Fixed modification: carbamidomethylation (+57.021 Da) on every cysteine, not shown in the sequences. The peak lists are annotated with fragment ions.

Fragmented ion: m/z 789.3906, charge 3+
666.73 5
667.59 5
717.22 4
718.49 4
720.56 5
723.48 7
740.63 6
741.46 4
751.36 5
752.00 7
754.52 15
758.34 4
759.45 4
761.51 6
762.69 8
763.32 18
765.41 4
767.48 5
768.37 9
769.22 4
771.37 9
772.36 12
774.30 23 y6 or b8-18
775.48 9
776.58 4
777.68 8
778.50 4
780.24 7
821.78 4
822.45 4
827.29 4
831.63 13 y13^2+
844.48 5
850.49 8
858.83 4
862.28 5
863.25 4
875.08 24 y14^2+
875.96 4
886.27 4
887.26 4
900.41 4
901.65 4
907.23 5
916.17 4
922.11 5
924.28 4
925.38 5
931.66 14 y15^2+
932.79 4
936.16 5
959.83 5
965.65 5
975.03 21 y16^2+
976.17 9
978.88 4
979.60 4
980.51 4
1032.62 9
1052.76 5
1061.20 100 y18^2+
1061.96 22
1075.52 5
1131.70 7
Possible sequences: {"NMGDSLSSELRECLPIFLER": "firm, 99%"}
PTMs: only the fixed ones
Chemical formula: C100H164N28O34S2
Calculated mass: 2365.1406 Da
Mass error: +3.9 ppm
Order not fixed by the main ion series: N1-M2, G3-D4, S8-R20

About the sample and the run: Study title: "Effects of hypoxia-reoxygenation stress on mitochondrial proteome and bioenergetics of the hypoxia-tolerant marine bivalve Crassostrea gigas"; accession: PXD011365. The sample was sourced from Magallana gigas. Experimental condition: material: gill mitochondria; extract: phosphoprotein-enriched mitochondrial proteins. Peptides were produced with trypsin as the protease. Fragment m/z values are accurate only to about 0.5.